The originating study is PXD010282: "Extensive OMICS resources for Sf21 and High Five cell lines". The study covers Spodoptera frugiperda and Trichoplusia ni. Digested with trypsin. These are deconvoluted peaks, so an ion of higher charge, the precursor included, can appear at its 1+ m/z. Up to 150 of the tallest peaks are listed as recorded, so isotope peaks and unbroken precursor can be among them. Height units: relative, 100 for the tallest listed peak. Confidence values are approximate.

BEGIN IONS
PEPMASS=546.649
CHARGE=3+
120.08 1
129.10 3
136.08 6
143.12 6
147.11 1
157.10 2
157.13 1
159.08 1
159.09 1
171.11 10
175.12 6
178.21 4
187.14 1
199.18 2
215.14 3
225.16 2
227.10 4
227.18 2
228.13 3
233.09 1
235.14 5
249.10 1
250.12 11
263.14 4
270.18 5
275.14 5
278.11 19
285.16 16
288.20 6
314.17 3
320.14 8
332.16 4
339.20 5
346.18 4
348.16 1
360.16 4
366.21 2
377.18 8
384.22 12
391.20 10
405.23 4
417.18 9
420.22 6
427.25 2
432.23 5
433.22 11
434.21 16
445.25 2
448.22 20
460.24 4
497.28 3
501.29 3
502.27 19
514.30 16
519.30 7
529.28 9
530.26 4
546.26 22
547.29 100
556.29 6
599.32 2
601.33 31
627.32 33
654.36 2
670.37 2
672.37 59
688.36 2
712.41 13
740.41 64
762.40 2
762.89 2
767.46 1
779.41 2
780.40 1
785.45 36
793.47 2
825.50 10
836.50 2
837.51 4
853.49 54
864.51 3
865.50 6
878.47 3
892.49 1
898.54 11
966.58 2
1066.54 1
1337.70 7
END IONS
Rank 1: RLDNGALLLASPEIR
Probability correct: 99%
Alternatives: none in contention
Mods: none; Formula: C71H124N22O22; Explained intensity: 45%; Taxon: Trichoplusia ni; Measured neutral mass: 1636.925 Da
Annotated peaks: b7 740.41; y6 672.37; b8 853.49; y7 785.45; b6 627.32; y5 601.33; y4 514.30; a7 712.41; y7-H2O 2+ 384.22; y8 898.54; b5 556.29; y2 288.20; y1 175.12; int PE 227.10; y4-NH3 497.28; b6 2+ 314.17; int LL 227.18; y6-H2O 654.36; b8 2+ 427.25; int LL-CO 199.18; a6 599.32; b9 966.58; int AS 159.08